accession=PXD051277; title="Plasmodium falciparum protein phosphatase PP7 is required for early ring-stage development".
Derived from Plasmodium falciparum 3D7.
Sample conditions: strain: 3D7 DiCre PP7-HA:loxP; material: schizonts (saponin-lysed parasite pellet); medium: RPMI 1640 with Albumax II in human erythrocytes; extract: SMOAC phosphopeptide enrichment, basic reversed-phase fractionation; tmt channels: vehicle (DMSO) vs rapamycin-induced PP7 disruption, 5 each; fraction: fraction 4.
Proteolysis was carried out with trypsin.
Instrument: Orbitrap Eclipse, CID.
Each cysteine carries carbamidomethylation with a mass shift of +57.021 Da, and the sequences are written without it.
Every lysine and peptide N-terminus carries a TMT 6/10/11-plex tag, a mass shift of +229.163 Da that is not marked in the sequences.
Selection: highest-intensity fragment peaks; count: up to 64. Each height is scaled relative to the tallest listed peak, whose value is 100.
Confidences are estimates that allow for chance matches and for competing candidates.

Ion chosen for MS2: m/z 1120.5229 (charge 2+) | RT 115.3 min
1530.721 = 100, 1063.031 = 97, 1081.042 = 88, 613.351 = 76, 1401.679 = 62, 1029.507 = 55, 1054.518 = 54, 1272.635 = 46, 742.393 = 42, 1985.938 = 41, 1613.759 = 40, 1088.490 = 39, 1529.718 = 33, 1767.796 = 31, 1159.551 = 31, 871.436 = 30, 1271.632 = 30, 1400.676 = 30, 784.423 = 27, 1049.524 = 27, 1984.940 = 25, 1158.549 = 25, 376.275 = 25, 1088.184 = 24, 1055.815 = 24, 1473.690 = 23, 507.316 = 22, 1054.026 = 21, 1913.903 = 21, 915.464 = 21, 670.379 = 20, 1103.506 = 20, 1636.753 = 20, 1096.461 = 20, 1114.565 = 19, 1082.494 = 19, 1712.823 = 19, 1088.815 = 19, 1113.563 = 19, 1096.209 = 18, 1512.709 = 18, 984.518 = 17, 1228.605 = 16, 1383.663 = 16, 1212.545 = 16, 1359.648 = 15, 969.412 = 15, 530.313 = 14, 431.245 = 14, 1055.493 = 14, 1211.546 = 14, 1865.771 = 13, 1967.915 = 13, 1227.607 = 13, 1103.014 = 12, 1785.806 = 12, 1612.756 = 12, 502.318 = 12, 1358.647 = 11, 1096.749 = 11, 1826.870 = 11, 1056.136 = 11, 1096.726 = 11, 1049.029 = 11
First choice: SNVT[Phospho]EELENMNYMK [0.99]
Modifications: phosphorylation on T4; Formula: C86[13C]8H153N20[15N]2O34PS2; Calculated monoisotopic mass: 2239.0308 Da; Matched intensity: 43%; Bonds covered: 12 of 13; From protein: Myosin E, putative (PF3D7_0613900, C6KSY1); Residues: 1522-1535; Observed mass: 2239.031 Da
What each peak is: 376.275: y1, 507.316: y2, 670.379: y3, 784.423: y4, 915.464: y5, 1029.507: y6, 1158.549: y7, 1271.632: y8, 1400.676: y9, 1529.718: y10, 431.245: b2, 530.313: b3, 969.412: b6, 1082.494: b7, 1211.546: b8, 1612.756: y11-H3PO4, 613.351: b4-H3PO4, 742.393: b5-H3PO4, 871.436: b6-H3PO4, 984.518: b7-H3PO4, 1113.563: b8-H3PO4, 1227.607: b9-H3PO4, 1358.647: b10-H3PO4, 502.318: a3, 1114.565: b8-H3PO4 isotope, 1159.551: y7 isotope, 1212.545: b8 isotope, 1228.605: b9-H3PO4 isotope, 1272.635: y8 isotope, 1359.648: b10-H3PO4 isotope